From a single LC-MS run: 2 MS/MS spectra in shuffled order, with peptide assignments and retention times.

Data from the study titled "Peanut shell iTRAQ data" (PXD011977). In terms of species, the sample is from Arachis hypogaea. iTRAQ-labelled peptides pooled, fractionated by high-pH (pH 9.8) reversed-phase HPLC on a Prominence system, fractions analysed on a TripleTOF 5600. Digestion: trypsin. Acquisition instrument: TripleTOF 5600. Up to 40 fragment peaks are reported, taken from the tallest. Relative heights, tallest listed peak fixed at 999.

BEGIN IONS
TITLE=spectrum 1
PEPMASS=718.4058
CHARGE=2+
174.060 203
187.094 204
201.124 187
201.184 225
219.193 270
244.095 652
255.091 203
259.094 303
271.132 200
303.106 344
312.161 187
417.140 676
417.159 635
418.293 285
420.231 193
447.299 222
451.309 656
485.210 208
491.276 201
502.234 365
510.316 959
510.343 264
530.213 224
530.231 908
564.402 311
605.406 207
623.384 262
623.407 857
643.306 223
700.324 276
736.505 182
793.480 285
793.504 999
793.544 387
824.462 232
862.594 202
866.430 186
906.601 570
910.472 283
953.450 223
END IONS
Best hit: (ac)-MENLLVSRK(itraq8)
P(correct): 0.99
Marked peaks:
y4 793.504
b4 530.231
b3 417.140
y1 451.309
y5 906.601
a4 502.234
b2 303.106
y6^2+ 510.343
y8-17^2+ 623.384
b5 643.306
b1 174.060
Elution time: 59.8 minutes

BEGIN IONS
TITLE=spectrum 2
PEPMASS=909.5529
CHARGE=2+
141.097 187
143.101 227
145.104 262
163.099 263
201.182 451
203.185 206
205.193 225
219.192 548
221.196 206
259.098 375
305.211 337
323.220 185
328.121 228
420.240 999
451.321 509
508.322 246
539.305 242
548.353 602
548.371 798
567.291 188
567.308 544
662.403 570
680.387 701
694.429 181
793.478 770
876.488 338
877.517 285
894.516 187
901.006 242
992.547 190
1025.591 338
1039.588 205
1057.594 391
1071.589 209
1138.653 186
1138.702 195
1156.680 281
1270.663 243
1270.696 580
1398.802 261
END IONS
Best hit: (itraq8)-DFLLTYVNPK(itraq8)
P(correct): 0.99
Marked peaks:
b1 420.240
y2 548.371
b4 793.478
b3 680.387
b8 1270.696
y3 662.403
b2 567.308
y1 451.321
b6 1057.594
y6 1025.591
whole tag 305.211
y9 1398.802
a2 539.305
parent-17^2+ 901.006
b6-18 1039.588
b5 894.516
b7-18 1138.653
Elution time: 33.0 minutes